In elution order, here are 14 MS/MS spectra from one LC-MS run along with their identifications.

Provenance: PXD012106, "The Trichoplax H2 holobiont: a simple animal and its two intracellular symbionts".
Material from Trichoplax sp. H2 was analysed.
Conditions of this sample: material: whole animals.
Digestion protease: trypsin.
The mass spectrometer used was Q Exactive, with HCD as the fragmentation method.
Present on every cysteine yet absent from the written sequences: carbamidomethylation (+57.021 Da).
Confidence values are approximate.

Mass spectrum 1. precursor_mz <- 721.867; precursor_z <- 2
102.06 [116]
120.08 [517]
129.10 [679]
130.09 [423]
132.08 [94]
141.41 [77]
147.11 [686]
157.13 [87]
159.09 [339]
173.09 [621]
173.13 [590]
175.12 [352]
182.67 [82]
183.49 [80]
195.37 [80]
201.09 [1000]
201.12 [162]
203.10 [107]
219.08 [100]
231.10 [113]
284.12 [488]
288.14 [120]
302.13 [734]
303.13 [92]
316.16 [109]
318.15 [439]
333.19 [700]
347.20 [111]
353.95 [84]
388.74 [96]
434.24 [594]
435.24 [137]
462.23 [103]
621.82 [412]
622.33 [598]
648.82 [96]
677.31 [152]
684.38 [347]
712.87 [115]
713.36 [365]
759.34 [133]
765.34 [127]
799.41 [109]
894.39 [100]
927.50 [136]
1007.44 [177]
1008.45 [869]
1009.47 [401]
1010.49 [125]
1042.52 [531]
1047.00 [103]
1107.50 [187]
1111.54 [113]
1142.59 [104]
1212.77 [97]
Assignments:
102.06  imm. E
129.10  y1-H2O
130.09  y1-NH3
147.11  y1
159.09  imm. W
173.09  a2
173.13  internal TV-CO
201.09  b2
201.12  internal TV
203.10  internal ET-CO
231.10  internal ET
284.12  b3-H2O
288.14  internal TW
302.13  b3
316.16  y2-NH3
333.19  y2
434.24  y3
621.82  y10^2
622.33  y10^2 M+1
648.82  b11^2
684.38  y5
712.87  precursor-H2O^2
713.36  precursor-NH3^2
759.34  b7
799.41  y6
927.50  y7
1042.52  y8
Top candidate: AETVDKDHITWK
Confidence in the match: 99%
Next best: none found
Modifications: none
Intensity explained: 67%

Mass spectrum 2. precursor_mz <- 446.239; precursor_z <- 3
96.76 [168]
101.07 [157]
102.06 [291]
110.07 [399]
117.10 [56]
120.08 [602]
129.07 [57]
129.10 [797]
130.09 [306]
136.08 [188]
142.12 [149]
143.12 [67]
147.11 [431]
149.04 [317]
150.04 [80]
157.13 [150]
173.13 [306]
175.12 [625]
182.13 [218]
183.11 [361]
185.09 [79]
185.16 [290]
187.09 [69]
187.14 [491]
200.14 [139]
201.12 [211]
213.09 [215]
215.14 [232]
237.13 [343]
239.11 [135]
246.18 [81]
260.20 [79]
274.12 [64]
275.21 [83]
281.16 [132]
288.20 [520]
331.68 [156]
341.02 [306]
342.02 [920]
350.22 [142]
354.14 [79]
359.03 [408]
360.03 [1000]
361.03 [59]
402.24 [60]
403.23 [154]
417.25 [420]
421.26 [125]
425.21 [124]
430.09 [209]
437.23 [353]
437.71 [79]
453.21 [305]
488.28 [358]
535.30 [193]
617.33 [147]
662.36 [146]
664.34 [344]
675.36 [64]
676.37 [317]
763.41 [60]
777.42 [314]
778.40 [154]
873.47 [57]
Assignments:
102.06  imm. E
110.07  imm. H
175.12  y1
237.13  b2
288.20  y2
350.22  b3
417.25  y3
421.26  b4
425.21  b8^2
488.28  y4
535.30  b5
617.33  y5
Top candidate: VHLANANEAELR
Confidence in the match: 90%
Next best: none found
Modifications: none
Intensity explained: 23%

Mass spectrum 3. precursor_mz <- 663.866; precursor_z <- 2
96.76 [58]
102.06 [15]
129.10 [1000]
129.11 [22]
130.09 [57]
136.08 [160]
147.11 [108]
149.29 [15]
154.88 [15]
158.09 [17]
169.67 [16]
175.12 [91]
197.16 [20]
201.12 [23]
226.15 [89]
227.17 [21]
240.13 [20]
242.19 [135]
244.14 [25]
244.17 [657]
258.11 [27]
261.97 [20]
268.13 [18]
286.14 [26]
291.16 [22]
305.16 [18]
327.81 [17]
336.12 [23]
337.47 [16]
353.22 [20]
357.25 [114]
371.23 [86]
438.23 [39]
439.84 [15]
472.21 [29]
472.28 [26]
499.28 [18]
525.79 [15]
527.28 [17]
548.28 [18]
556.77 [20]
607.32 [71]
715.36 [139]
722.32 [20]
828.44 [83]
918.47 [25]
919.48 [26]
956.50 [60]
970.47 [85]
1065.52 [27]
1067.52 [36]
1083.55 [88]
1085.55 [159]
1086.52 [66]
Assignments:
102.06  imm. E
129.10  y1-H2O
130.09  y1-NH3
147.11  y1
226.15  y2-H2O
242.19  b2
244.17  y2
258.11  internal EQ
353.22  b3-H2O
357.25  y3
371.23  b3
472.28  y4
499.28  b4
607.32  y11^2
715.36  y7
828.44  y8
956.50  y9
970.47  b9
1067.52  y10-H2O
1083.55  b10
1085.55  y10
Top candidate: IKEQLGGEDIPK
Confidence in the match: 99%
Next best: none found
Modifications: none
Intensity explained: 76%

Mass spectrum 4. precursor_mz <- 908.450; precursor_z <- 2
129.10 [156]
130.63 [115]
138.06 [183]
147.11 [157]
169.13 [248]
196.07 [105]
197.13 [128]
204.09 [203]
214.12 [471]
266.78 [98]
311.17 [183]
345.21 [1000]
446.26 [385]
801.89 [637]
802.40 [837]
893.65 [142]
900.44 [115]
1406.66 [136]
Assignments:
129.10  y1-H2O
147.11  y1
169.13  internal PV-CO
197.13  internal PV
214.12  b2
311.17  b3
345.21  y3
446.26  y4
801.89  y14^2
1406.66  y12
Top candidate: VNPVTGHEEPYFTPTK
Confidence in the match: 90%
Next best: none found
Modifications: none
Intensity explained: 66%

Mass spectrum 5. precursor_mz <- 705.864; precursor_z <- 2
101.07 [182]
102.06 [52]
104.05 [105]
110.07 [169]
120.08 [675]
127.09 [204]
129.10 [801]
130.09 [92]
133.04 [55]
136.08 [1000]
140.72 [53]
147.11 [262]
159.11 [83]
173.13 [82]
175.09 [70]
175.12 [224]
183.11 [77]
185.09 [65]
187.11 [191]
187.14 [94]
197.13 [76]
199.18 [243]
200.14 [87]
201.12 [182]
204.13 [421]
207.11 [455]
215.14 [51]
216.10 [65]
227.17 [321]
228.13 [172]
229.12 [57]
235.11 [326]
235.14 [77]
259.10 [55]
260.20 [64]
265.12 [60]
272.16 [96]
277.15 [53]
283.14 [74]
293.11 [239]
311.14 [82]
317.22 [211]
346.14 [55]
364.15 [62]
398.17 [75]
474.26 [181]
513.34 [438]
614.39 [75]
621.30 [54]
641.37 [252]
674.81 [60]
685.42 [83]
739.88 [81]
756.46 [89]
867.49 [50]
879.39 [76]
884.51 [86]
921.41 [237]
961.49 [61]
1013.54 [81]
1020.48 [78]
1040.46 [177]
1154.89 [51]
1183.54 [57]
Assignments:
101.07  imm. Q
102.06  imm. E
120.08  imm. F
129.10  y1-H2O
130.09  y1-NH3
136.08  imm. Y
147.11  y1
187.11  y2-NH3
197.13  internal PV
204.13  y2
207.11  a2
235.11  b2
265.12  internal YE-CO
283.14  internal FY-CO
293.11  internal YE
311.14  internal FY
317.22  y3
398.17  b3
513.34  y5
614.39  y6
685.42  y7
756.46  y8
867.49  y9-NH3
884.51  y9
Top candidate: SFYEQAATPVIGK
Confidence in the match: 99%
Next best: none found
Modifications: none
Intensity explained: 58%

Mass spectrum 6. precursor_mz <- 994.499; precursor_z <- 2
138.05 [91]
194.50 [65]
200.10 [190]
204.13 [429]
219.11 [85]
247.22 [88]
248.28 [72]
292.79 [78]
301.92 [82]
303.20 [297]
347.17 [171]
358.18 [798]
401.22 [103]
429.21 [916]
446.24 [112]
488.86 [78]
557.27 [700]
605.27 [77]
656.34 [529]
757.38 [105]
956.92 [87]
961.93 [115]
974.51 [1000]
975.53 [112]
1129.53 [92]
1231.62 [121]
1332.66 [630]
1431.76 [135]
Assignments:
200.10  internal AQ
204.13  y2
219.11  internal FA
303.20  y3
347.17  internal FAQ
358.18  b3
401.22  a4
429.21  b4
446.24  internal VFAQ
557.27  b5
656.34  b6
757.38  b7
974.51  y9
1231.62  y11
1332.66  y12
1431.76  y13
Top candidate: (pyro)-QVFAQVTEQPDTKTEVGK
Confidence in the match: 90%
Next best: none found
Modifications: cyclisation to pyroglutamate on the N-terminus
Intensity explained: 86%

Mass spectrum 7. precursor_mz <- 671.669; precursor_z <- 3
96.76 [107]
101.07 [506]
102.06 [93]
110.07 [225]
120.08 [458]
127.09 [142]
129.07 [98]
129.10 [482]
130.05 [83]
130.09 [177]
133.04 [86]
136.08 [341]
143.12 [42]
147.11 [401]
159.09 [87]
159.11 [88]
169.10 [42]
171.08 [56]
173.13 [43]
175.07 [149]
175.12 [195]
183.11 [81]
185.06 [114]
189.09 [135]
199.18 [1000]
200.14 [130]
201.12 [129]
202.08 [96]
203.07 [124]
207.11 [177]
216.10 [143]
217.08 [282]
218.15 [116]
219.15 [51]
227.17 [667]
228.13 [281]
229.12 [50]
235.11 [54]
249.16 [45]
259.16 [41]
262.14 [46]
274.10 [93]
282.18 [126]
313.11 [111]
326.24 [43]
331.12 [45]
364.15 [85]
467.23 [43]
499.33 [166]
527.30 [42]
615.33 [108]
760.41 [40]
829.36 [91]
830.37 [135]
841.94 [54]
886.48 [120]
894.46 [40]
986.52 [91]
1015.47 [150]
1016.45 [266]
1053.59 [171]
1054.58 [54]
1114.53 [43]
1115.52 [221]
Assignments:
101.07  imm. Q
102.06  imm. E
110.07  imm. H
129.10  y1-H2O
130.09  y1-NH3
136.08  imm. Y
147.11  y1
175.07  a2
185.06  b2-H2O
200.14  y2-H2O
201.12  y2-NH3
203.07  b2
218.15  y2
282.18  internal LPA
313.11  b3-H2O
331.12  b3
467.23  internal SLEH
499.33  y5
527.30  y10^2
760.41  y14^2
841.94  y15^2
1053.59  y10
Top candidate: DSQYSLEHPNETLPALAK
Confidence in the match: 90%
Next best: none found
Modifications: none
Intensity explained: 38%

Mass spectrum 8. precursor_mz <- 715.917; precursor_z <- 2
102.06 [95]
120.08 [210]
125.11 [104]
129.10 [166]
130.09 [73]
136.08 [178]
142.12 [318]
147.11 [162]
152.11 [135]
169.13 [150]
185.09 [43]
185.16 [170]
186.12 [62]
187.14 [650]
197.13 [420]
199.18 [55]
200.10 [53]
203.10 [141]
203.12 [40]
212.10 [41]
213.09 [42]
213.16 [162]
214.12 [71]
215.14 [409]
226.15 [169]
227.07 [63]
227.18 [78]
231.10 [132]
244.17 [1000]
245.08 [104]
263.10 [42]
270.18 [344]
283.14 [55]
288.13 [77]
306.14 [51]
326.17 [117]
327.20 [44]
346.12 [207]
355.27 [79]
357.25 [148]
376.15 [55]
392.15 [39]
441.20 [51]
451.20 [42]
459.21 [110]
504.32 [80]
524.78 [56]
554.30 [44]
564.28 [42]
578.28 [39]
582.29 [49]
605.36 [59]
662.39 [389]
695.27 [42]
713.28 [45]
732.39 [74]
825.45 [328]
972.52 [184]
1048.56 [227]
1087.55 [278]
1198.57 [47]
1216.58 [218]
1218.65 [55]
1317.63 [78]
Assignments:
102.06  imm. E
129.10  y1-H2O
130.09  y1-NH3
136.08  imm. Y
147.11  y1
185.16  a2
213.16  b2
270.18  b3
524.78  y9^2
1048.56  y9
Top candidate: VLGLPANTILEYK
Confidence in the match: 90%
Next best: none found
Modifications: none
Intensity explained: 18%
Probable co-eluting peptide: LTEDFYGTFLPK/2 at m/z 715.86, with b2 215.14, y2 244.17, y3 357.25, b4 459.21, y4 504.32, y5 605.36, y6 662.39, y7 825.45, y8 972.52, y9 1087.55, y10 1216.58, y11 1317.63

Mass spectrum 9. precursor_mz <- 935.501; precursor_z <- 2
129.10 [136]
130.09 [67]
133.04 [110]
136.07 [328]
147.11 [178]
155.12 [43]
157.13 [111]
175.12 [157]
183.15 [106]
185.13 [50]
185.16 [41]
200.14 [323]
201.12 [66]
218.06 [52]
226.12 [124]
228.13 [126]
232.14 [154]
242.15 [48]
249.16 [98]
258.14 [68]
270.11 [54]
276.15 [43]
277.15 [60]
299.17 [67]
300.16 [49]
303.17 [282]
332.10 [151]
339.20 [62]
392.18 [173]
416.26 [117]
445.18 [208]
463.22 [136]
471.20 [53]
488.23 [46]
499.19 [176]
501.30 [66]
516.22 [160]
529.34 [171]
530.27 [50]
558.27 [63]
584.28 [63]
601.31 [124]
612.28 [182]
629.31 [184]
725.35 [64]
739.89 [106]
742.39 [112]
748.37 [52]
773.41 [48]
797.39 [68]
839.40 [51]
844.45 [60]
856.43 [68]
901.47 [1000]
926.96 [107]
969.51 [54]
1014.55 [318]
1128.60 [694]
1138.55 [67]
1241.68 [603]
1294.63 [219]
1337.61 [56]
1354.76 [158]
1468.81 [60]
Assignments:
133.04  imm. C(cam)
157.13  a2
175.12  y1
185.13  b2
200.14  internal NI-CO
218.06  internal GC
228.13  internal NI
232.14  y2
242.15  b3
303.17  y3
332.10  internal GCN
416.26  y4
445.18  internal IGCN
488.23  a5
499.19  b5-NH3
516.22  b5
529.34  y5
601.31  a6
612.28  b6-NH3
629.31  b6
742.39  b7
773.41  y7
839.40  b8-NH3
844.45  y8
856.43  b8
901.47  y9
969.51  b9
1014.55  y10
1128.60  y11
1241.68  y12
1354.76  y13
1468.81  y14
Top candidate: AIGCNIINIGAEDLIAGR
Confidence in the match: 90%
Next best: none found
Modifications: only the fixed ones
Intensity explained: 68%

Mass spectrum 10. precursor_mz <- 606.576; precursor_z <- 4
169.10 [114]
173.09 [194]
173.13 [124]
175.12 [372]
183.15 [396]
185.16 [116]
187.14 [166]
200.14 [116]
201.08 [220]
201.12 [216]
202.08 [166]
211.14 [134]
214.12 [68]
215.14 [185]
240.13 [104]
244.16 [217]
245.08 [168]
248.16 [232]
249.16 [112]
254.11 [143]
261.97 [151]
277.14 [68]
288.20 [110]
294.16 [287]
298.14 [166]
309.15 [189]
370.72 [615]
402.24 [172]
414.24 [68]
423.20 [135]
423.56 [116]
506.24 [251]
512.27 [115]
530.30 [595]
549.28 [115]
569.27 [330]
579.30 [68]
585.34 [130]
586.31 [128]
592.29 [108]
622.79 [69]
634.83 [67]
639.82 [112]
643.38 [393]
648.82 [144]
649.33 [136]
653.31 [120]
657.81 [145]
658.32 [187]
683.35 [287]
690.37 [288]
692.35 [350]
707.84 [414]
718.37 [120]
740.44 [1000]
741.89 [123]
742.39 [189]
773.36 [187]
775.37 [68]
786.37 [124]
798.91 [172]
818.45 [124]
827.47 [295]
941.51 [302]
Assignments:
173.13  internal SL-CO
175.12  y1
183.15  internal PL-CO
201.12  internal SL
202.08  internal NS
211.14  internal PL
214.12  internal VN
277.14  b2-NH3
288.20  y2
294.16  b2
370.72  y6^2
402.24  y3
414.24  y7^2
506.24  b4
530.30  y4
592.29  b10^2
643.38  y5
683.35  b12-H2O^2
690.37  b6
692.35  b12^2
740.44  y6
741.89  b13^2
742.39  b13^2 M+1
798.91  b14^2
818.45  b7
827.47  y7
941.51  y8
Top candidate: HRPDAIKYDSLSVNSPLQNLR
Confidence in the match: 99%
Next best: none found
Modifications: none
Intensity explained: 56%

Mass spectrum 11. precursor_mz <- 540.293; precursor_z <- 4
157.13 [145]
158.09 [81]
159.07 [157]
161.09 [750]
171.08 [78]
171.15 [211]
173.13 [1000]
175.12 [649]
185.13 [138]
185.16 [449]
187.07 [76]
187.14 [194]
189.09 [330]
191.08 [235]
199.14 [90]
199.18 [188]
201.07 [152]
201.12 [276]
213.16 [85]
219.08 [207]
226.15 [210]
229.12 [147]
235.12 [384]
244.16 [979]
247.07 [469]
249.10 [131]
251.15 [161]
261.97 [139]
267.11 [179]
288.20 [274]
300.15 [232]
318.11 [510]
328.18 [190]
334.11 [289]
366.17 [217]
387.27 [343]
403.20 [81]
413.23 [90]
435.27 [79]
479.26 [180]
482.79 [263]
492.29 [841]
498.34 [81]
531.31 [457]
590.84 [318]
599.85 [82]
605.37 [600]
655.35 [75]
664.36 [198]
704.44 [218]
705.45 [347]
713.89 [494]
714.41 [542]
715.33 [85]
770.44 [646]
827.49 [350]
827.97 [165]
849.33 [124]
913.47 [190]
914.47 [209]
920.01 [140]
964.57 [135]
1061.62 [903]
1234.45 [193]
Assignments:
158.09  y1-NH3
161.09  a2
171.08  b2-H2O
175.12  y1
189.09  b2
288.20  y2
300.15  internal DAI
318.11  internal MDA
334.11  internal SMD
366.17  internal VEH
387.27  y3
479.26  internal LVEH
482.79  y8^2
531.31  y9^2
599.85  y10^2
655.35  y11-H2O^2
664.36  y11^2
713.89  y12^2
770.44  y13^2
920.01  y16^2
964.57  y8
1061.62  y9
Top candidate: TSMDAILVEHPHLNNVVLR
Confidence in the match: 99%
Next best: none found
Modifications: none
Intensity explained: 40%
Probable co-eluting peptide: LKNENDVVVLGLFR/3 at m/z 539.31, with y3 435.27, y4 492.29, y5 605.37, y6 704.44

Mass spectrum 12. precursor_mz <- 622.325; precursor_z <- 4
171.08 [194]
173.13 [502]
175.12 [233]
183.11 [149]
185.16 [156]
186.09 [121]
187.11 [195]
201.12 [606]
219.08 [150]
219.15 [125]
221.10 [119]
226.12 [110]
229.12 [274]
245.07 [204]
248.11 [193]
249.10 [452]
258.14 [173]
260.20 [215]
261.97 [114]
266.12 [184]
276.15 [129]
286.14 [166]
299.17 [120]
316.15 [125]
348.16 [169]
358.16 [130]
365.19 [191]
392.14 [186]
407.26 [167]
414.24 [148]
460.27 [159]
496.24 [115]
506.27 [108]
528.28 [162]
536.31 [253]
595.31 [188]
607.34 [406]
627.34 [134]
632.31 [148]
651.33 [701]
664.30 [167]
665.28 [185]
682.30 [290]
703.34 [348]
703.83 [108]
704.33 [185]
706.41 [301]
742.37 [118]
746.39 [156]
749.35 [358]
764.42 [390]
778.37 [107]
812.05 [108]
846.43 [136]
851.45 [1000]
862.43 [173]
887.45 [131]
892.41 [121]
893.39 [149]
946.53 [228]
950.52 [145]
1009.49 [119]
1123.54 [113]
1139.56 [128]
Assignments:
173.13  internal SL-CO
183.11  internal SL-H2O
187.11  internal VS
201.12  internal SL
229.12  internal ID
245.07  internal DE
248.11  b2-H2O
249.10  b2-NH3
260.20  y2
266.12  b2
286.14  internal DGL
316.15  internal SLD
348.16  b3-NH3
358.16  internal EID
365.19  b3
392.14  internal DEF
407.26  y3
496.24  b9-H2O^2
536.31  y4
651.33  y5
664.30  b6-H2O
665.28  b6-NH3
682.30  b6
703.34  b13-H2O^2
703.83  b13-NH3^2
704.33  b13-NH3^2 M+1
764.42  y6
778.37  b7-NH3
846.43  y15^2
851.45  y7
892.41  b8-H2O
893.39  b8-NH3
950.52  y8
1009.49  b9
1123.54  b10
Top candidate: QHVSTEIDVNKDGLVSLDEFIK
Confidence in the match: 99%
Next best: none found
Modifications: none
Intensity explained: 64%

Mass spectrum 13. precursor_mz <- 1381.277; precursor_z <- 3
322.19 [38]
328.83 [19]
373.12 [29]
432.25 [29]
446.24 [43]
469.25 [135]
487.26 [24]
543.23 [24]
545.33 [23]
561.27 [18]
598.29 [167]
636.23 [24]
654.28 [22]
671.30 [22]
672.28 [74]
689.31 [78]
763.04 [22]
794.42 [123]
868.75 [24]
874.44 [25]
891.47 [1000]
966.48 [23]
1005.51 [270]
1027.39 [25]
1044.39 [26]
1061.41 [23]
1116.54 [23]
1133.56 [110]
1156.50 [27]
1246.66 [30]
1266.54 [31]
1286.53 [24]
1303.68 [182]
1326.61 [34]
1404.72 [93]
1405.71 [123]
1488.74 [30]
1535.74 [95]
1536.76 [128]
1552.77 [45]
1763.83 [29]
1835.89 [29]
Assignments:
322.19  y2
373.12  internal PCD
446.24  y7^2
469.25  y3
543.23  b5-NH3
598.29  y4
671.30  b6-H2O
672.28  b6-NH3
689.31  b6
794.42  y6
874.44  y7-NH3
891.47  y7
1005.51  y8
1044.39  b9-NH3
1061.41  b9
1116.54  y9-NH3
1133.56  y9
1156.50  b10-H2O
1246.66  y10
1303.68  y11
1404.72  y12
1405.71  y12 M+1
1535.74  y13
Top candidate: QTDKSEPCDLM(ox)FFGSDDNFENIMTGLQNPPVEFFR
Confidence in the match: 85%
Next best: QTDKSEPCDLMFFGSDDNFENIM(ox)TGLQNPPVEFFR [5%]
Modifications: oxidation on M11
Intensity explained: 82%

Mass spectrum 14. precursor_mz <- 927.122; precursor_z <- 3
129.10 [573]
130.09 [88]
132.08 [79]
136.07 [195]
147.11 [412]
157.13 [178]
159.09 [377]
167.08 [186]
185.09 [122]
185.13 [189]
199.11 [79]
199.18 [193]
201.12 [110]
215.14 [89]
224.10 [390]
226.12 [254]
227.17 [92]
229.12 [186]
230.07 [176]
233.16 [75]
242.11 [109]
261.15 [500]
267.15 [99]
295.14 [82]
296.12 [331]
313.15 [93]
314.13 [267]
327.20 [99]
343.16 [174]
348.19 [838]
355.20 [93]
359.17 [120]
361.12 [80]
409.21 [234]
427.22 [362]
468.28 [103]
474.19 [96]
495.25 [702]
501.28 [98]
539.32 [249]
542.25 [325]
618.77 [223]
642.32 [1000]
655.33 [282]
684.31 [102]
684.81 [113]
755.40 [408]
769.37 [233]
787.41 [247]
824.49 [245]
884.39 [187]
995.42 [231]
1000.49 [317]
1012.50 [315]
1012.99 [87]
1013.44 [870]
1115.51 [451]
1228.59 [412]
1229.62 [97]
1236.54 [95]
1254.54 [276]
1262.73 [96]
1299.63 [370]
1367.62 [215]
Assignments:
129.10  y1-H2O
130.09  y1-NH3
147.11  y1
157.13  internal LA-CO
185.09  a2
185.13  internal LA
199.11  internal PT
199.18  internal LL-CO
201.12  internal LD-CO
215.14  internal TL
224.10  internal PSG-H2O
227.17  internal LL
229.12  internal LD
230.07  internal ND
242.11  internal PSG
261.15  y2
267.15  internal FF-CO
295.14  internal FF
296.12  b3-H2O
313.15  y5-NH3^2
314.13  b3
343.16  internal DLN
348.19  y3
355.20  internal PSGL
359.17  internal NMI
361.12  internal DNM
409.21  b4-H2O
427.22  b4
468.28  internal PSGLL
495.25  y4
539.32  internal PSGLLA
542.25  b5
642.32  y5
655.33  b6
755.40  y6
769.37  b7
884.39  b8
995.42  b9-H2O
1000.49  y8
1013.44  b9
1115.51  y9
1228.59  y10
1236.54  b12-H2O
1254.54  b12
1299.63  y11
1367.62  b13
Top candidate: DPTLDLNDEPSGLLALDNMIFFSNK
Confidence in the match: 99%
Next best: none found
Modifications: none
Intensity explained: 81%